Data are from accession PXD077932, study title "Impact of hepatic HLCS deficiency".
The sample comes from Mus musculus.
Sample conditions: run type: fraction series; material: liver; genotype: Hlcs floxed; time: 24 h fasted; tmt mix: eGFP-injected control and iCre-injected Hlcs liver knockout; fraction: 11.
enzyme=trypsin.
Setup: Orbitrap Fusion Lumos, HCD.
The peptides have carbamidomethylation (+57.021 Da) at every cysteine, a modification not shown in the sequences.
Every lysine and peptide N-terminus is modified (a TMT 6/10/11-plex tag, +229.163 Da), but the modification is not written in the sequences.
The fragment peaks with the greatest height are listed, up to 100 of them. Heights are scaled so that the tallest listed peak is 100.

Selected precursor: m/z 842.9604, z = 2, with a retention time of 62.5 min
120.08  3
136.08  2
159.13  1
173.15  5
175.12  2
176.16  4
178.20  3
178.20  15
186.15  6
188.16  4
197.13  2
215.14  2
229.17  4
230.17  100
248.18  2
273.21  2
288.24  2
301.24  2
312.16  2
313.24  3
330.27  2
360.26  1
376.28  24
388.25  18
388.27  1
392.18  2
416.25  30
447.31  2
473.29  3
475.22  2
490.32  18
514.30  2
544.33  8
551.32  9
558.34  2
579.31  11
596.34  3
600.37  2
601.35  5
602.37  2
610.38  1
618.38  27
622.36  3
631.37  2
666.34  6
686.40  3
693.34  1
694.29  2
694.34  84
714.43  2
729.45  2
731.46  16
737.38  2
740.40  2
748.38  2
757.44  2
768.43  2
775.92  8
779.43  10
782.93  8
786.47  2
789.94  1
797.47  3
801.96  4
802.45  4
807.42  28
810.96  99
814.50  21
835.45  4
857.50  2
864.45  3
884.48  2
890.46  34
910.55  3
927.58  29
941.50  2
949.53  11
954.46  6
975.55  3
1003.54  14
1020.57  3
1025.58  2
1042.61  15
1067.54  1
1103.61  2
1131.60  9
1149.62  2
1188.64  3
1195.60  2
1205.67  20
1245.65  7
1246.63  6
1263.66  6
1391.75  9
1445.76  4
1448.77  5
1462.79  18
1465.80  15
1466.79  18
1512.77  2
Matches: {"WYDLM[Oxidation]IQNK": 0.99}
Theoretical neutral mass: 1683.9060 Da
Precursor error: +0.1 ppm
Intensity explained: 71%
Protein: Succinate-semialdehyde dehydrogenase, mitochondrial (Aldh5a1, Q8BWF0)
Protein positions: 115-123
Neutral mass: 1683.906 Da
Order not shown by the fragments: none
What each peak is:
* 136.08 = Imm-Y
* 230.17 = intact tag
* 376.28 = y_1
* 388.25 = a_1
* 392.18 = internal YDL
* 416.25 = b_1
* 473.29 = y_2-NH3
* 490.32 = y_2
* 551.32 = a_2
* 579.31 = b_2
* 600.37 = y_3-H2O
* 601.35 = y_3-NH3
* 618.38 = y_3
* 666.34 = a_3
* 694.34 = b_3
* 714.43 = y_4-NH3
* 731.46 = y_4
* 779.43 = a_4
* 807.42 = b_4
* 810.96 = precursor-CH4SO^2+
* 814.50 = y_5-CH4SO
* 890.46 = b_5-CH4SO
* 927.58 = y_6-CH4SO
* 954.46 = b_5
* 1003.54 = b_6-CH4SO
* 1042.61 = y_7-CH4SO
* 1067.54 = b_6
* 1131.60 = b_7-CH4SO
* 1195.60 = b_7
* 1205.67 = y_8-CH4SO
* 1245.65 = b_8-CH4SO